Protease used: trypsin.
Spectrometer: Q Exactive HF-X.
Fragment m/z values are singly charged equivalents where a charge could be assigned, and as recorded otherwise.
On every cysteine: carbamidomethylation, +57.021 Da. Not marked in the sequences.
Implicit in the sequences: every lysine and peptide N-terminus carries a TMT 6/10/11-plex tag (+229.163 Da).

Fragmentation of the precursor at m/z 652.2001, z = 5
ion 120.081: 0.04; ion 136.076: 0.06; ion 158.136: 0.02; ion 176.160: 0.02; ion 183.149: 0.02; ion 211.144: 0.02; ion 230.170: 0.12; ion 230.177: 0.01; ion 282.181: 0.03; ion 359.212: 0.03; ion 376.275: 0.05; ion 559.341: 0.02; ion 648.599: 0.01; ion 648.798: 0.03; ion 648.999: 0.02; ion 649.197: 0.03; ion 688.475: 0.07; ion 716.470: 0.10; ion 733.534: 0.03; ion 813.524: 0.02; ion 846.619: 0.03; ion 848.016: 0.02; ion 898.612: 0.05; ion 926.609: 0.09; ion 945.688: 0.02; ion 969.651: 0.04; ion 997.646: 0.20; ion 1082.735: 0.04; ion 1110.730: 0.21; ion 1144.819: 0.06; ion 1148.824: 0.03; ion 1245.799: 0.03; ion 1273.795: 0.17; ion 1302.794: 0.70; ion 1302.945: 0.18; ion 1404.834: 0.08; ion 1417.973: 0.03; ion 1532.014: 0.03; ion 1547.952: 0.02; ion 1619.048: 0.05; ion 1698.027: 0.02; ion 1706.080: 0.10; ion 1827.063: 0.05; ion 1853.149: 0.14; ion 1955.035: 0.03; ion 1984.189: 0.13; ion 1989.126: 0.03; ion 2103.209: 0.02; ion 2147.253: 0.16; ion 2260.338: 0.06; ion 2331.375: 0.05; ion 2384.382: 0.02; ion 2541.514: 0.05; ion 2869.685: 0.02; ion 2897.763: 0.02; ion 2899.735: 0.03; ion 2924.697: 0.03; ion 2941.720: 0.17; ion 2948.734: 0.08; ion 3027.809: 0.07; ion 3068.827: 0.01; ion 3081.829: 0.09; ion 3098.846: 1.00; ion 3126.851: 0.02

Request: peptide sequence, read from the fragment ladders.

Precursor: m/z 652.2001; charge: 5+; neutral mass: 3255.964 Da.

The y ladder begins at 19.018 (water plus a proton) and is read from the C-terminus:
y1 376.275: +357.257 = K(+229.16)
y2 733.534: +357.259 = K(+229.16)
y3 846.619: +113.085 = L/I
y4 945.688: +99.069 = V
y5 1302.945: +357.257 = K(+229.16)
y6 1417.973: +115.028 = D
y7 1532.014: +114.041 = N
y8 1619.048: +87.034 = S
y9 1706.080: +87.032 = S
y10 1853.149: +147.069 = F
y11 1984.189: +131.040 = M
y12 2147.253: +163.064 = Y
y13 2260.338: +113.085 = L/I
y14 2331.375: +71.037 = A
y16 2541.514: +210.139 = a gap that may be L/I + P (this step gives no order)
From: last y ion; to: whole peptide (MH+); difference: 715.46 = a gap that may be E + K(+229.16), after taking off the terminal +229.16 (this step gives no order)

b series, read from the N-terminus, starting from a proton (1.007):
b1 359.212: +358.205 = E with the terminal +229.16
b2 716.470: +357.258 = K(+229.16)
b3 813.524: +97.054 = P
b4 926.609: +113.085 = L/I
b5 997.646: +71.037 = A
b6 1110.730: +113.084 = L/I
b7 1273.795: +163.065 = Y
b8 1404.834: +131.039 = M
b(n) 1955.035: +550.201 = a gap that this step does not resolve

Peptide: EKPLALYMFSSNDKVIKK | calculated mass: 3255.964 Da. Telling L from I takes more than these masses.

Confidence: 0.99
Explained peaks:
m/z 120.081: immonium F
m/z 136.076: immonium Y
m/z 183.149: internal PL-CO
m/z 211.144: internal PL
m/z 230.170: tag ion
m/z 282.181: internal PLA
m/z 359.212: b1
m/z 376.275: y1
m/z 648.599: precursor-H2O^5
m/z 648.798: precursor-NH3^5
m/z 648.999: precursor-NH3^5 iso1
m/z 649.197: precursor-NH3^5 iso2
m/z 688.475: a2
m/z 716.470: b2
m/z 733.534: y2
m/z 813.524: b3
m/z 846.619: y3
m/z 898.612: a4
m/z 926.609: b4
m/z 945.688: y4
m/z 969.651: a5
m/z 997.646: b5
m/z 1082.735: a6
m/z 1110.730: b6
m/z 1245.799: a7
m/z 1273.795: b7
m/z 1302.945: y5
m/z 1404.834: b8
m/z 1417.973: y6
m/z 1532.014: y7
m/z 1619.048: y8
m/z 1706.080: y9
m/z 1853.149: y10
m/z 1955.035: b13
m/z 1984.189: y11
m/z 2147.253: y12
m/z 2260.338: y13
m/z 2331.375: y14
m/z 2541.514: y16